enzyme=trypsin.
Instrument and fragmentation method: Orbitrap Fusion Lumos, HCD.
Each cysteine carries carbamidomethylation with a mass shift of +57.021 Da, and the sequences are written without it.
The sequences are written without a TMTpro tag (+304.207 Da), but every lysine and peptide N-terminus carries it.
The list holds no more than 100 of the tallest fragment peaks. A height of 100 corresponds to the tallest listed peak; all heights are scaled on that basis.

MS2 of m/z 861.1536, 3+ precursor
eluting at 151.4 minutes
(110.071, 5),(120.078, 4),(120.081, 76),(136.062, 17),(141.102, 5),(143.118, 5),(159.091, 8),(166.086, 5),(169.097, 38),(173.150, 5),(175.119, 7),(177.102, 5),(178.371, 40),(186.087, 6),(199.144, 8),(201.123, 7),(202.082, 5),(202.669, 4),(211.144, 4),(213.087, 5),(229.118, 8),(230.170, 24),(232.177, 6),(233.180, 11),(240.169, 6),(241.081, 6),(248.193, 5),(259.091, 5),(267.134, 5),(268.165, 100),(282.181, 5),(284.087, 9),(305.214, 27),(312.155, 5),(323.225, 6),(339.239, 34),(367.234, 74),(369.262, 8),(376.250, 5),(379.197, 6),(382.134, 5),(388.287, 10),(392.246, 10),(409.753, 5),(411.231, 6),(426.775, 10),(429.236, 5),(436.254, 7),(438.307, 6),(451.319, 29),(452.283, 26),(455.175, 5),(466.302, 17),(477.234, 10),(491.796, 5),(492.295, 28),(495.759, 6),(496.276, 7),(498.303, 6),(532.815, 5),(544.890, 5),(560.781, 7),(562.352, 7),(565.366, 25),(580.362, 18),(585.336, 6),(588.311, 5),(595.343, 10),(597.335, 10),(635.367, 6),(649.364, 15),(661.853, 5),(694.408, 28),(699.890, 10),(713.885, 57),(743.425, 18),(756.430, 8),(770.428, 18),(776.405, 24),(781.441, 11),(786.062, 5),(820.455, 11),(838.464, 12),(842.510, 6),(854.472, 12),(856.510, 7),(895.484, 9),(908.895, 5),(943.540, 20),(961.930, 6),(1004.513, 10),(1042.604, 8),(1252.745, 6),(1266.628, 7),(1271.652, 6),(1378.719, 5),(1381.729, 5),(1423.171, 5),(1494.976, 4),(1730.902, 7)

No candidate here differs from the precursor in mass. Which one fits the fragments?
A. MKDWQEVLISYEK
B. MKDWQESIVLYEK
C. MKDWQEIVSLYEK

C, namely MKDWQEIVSLYEK. Matched fragment ions of the b and y series: 9 for A, 9 for B and 12 for C.

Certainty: 0.99
Peak labels: 159.091 is imm. W, 305.214 is tag ion, 429.236 is internal EIVS, 436.254 is b1, 451.319 is y1, 492.295 is b3^2, 562.352 is y2-18, 580.362 is y2, 585.336 is b4^2, 649.364 is b5^2, 713.885 is b6^2, 743.425 is y3, 770.428 is b7^2, 854.472 is b9-18^2, 856.510 is y4, 943.540 is y5, 1042.604 is y6